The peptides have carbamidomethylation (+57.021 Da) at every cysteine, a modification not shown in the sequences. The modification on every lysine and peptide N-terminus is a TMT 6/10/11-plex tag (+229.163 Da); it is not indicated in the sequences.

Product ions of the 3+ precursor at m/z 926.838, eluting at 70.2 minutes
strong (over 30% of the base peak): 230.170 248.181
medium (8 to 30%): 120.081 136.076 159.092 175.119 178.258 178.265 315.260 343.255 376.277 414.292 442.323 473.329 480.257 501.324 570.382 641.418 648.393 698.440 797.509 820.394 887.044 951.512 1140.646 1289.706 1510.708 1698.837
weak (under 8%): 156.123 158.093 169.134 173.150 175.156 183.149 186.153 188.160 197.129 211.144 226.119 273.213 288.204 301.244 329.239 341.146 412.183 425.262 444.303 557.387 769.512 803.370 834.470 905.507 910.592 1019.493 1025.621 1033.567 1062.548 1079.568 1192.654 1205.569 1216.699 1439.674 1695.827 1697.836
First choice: VLQAGVLDDWYPLQGGQGQVHLR (confident)
Chemical formula: C123[13C]4H197N34[15N]O35
Calculated mass: 2777.4816 Da
Explained intensity: 48%
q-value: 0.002
Order taken from the database: W10-Y11, G15-V20
Fragment matches: 175.119 y1, 288.204 y2, 425.262 y3, 951.512 y9, 1079.568 y10, 1192.654 y11, 1289.706 y12, 329.239 b1, 442.323 b2, 570.382 b3, 641.418 b4, 698.440 b5, 797.509 b6, 910.592 b7, 1025.621 b8, 1140.646 b9, 158.093 y1-NH3, 1062.548 y10-NH3, 301.244 a1, 769.512 a6, 136.076 immonium Y, 159.092 immonium W, 230.170 cleaved tag

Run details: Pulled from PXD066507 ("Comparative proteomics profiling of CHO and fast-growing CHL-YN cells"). Origin (species): Cricetulus griseus. The proteins underwent trypsin digestion. Mass spectrometer: Orbitrap Fusion Lumos. Fragmentation method: HCD.